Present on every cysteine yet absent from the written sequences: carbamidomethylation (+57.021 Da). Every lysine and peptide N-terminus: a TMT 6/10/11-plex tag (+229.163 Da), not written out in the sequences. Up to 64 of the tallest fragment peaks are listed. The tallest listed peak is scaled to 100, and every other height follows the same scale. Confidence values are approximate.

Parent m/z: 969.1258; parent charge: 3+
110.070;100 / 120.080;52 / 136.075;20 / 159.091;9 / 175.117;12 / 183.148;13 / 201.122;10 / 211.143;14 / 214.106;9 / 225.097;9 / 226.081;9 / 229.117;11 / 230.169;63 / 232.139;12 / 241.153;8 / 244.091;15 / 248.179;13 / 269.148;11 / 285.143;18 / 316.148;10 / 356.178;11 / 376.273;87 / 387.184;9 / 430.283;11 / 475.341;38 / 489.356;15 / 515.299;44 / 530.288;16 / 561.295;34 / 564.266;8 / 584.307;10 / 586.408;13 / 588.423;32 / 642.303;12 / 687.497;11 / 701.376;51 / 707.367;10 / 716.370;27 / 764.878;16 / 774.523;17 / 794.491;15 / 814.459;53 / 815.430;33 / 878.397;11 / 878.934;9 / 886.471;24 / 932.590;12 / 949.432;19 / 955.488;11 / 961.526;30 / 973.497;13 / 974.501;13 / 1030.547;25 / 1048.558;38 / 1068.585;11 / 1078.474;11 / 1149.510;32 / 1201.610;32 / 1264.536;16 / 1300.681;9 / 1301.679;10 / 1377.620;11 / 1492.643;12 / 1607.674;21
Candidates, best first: {"AVDWIFSHIDDLDAEAAMDISEGR": 0.99}
Mods: only the fixed ones
Elemental formula: C124[13C]4H194N31[15N]O43S
Theoretical neutral mass: 2904.3803 Da
Mass error: -8.5 ppm
Cleavages seen: 16 of 23
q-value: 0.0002
Stretches of unproven order: A1-D3, H8-I9, A17-D19, I20-E22
Interpreted peaks:
110.070;100 "imm(H)" / 120.080;52 "imm(F)" / 136.075;20 "n/a" / 159.091;9 "imm(W)" / 175.117;12 "y1" / 183.148;13 "n/a" / 201.122;10 "IS internal" / 211.143;14 "n/a" / 214.106;9 "n/a" / 225.097;9 "SH internal" / 226.081;9 "n/a" / 229.117;11 "ID internal" / 230.169;63 "tag ion" / 232.139;12 "y2" / 241.153;8 "n/a" / 244.091;15 "n/a" / 248.179;13 "n/a" / 269.148;11 "n/a" / 285.143;18 "n/a" / 316.148;10 "DIS internal" / 356.178;11 "n/a" / 376.273;87 "n/a" / 387.184;9 "ISEG internal" / 430.283;11 "n/a" / 475.341;38 "n/a" / 489.356;15 "n/a" / 515.299;44 "b3" / 530.288;16 "n/a" / 561.295;34 "y5" / 564.266;8 "n/a" / 584.307;10 "b8-H2O++" / 586.408;13 "n/a" / 588.423;32 "n/a" / 642.303;12 "n/a" / 687.497;11 "n/a" / 701.376;51 "b4" / 707.367;10 "b10++" / 716.370;27 "n/a" / 764.878;16 "b11++" / 774.523;17 "n/a" / 794.491;15 "n/a" / 814.459;53 "b5" / 815.430;33 "n/a" / 878.397;11 "y8" / 878.934;9 "b13++" / 886.471;24 "n/a" / 932.590;12 "n/a" / 949.432;19 "y9" / 955.488;11 "n/a" / 961.526;30 "b6" / 973.497;13 "n/a" / 974.501;13 "n/a" / 1030.547;25 "b7-H2O" / 1048.558;38 "b7" / 1068.585;11 "n/a" / 1078.474;11 "y10" / 1149.510;32 "y11" / 1201.610;32 "n/a" / 1264.536;16 "y12" / 1300.681;9 "n/a" / 1301.679;10 "n/a" / 1377.620;11 "y13" / 1492.643;12 "y14" / 1607.674;21 "y15"

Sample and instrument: Peptides were generated by digestion with trypsin. Fragmented using HCD.